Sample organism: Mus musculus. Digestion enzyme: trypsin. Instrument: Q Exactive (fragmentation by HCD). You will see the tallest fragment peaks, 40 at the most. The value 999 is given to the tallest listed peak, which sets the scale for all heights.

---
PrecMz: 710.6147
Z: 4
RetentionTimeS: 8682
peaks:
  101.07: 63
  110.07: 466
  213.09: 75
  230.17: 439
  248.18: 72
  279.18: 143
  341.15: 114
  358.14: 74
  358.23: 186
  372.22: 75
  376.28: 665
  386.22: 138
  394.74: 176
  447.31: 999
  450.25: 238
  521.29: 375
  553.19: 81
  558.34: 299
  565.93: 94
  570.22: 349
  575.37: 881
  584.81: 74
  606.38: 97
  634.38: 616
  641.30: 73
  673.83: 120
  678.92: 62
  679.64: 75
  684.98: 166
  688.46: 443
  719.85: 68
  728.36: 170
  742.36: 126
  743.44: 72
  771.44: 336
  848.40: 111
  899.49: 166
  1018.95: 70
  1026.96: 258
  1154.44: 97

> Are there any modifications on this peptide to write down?
Yes. Modification entry: a TMT 6/10/11-plex tag on the N-terminus, carbamidomethylation on C8 and a TMT 6/10/11-plex tag on K19.

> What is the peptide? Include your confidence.
[TMT6plex]-QYLHQWTC[Carbamidomethyl]HPDQNDVIQAK[TMT6plex], 0.99

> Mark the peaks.
101.07 -> imm. Q | 110.07 -> imm. H | 213.09 -> internal PD | 230.17 -> tag ion | 341.15 -> internal PDQ | 358.14 -> internal DQN | 358.23 -> b1 | 376.28 -> y1 | 386.22 -> b4^2 | 447.31 -> y2 | 450.25 -> b5^2 | 521.29 -> b2 | 558.34 -> y3-NH3 | 565.93 -> b11^3 | 570.22 -> internal PDQND | 575.37 -> y3 | 584.81 -> b7-H2O^2 | 606.38 -> a3 | 634.38 -> b3 | 673.83 -> b8^2 | 684.98 -> b14^3 | 688.46 -> y4 | 742.36 -> b9^2 | 743.44 -> a4 | 771.44 -> b4 | 848.40 -> b11^2 | 899.49 -> b5 | 1026.96 -> b14^2